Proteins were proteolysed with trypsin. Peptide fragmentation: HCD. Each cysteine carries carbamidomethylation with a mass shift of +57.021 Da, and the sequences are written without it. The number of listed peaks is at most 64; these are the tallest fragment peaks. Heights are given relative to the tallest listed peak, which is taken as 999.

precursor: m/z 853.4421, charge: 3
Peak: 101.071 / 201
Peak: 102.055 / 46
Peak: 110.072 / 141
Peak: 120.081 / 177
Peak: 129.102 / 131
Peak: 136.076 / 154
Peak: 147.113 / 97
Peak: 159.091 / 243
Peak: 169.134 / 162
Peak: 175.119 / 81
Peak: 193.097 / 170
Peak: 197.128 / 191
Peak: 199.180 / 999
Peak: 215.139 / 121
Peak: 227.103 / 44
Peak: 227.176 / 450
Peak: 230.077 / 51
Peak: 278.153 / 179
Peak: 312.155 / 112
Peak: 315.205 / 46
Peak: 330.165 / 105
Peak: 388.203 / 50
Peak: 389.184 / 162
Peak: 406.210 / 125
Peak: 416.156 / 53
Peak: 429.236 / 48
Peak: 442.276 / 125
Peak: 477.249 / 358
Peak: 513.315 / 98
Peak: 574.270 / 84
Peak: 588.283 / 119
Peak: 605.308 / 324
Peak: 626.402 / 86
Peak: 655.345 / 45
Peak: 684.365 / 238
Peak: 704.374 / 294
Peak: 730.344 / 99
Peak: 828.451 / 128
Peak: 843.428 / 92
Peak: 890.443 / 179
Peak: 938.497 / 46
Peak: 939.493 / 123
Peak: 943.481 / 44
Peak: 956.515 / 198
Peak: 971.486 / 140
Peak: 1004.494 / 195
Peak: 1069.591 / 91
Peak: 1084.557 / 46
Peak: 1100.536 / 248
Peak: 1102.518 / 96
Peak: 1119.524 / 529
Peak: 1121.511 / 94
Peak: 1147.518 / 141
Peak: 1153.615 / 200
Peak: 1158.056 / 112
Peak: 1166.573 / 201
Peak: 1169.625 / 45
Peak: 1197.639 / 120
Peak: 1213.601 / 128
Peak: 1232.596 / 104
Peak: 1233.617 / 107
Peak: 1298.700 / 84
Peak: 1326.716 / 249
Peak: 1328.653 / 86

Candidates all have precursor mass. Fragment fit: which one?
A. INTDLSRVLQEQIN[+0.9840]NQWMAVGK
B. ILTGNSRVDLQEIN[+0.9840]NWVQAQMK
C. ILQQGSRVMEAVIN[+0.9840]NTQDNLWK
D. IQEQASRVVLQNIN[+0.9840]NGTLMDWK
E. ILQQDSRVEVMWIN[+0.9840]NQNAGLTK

B; ILTGNSRVDLQEIN[+0.9840]NWVQAQMK. Matches among the b and y ions: 1 for A, 16 for B, 3 for C, 1 for D and 3 for E.

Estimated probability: 95%
Close rivals: ILTGNSRVDLQEINN[+0.9840]WVQAQMK	5%
Annotated peaks for the first candidate:
101.071,immonium Q
102.055,immonium E
129.102,y1-H2O
147.113,y1
159.091,immonium W
197.128,int(LT-H2O)
199.180,a2
215.139,int(LT)
227.176,b2
230.077,int(N[+0.9840]N)
278.153,y2
388.203,y3-H2O
389.184,y3-NH3
406.210,y3
416.156,int(N[+0.9840]NW)
477.249,y4
588.283,y5-NH3
605.308,y5
655.345,b12-NH3²⁺
704.374,y6
890.443,y7
938.497,b9-H2O
939.493,b9-NH3
956.515,b9
1004.494,y8
1069.591,b10
1119.524,y9
1158.056,y20-NH3²⁺
1166.573,y20²⁺
1197.639,b11
1232.596,y10
1298.700,a12
1326.716,b12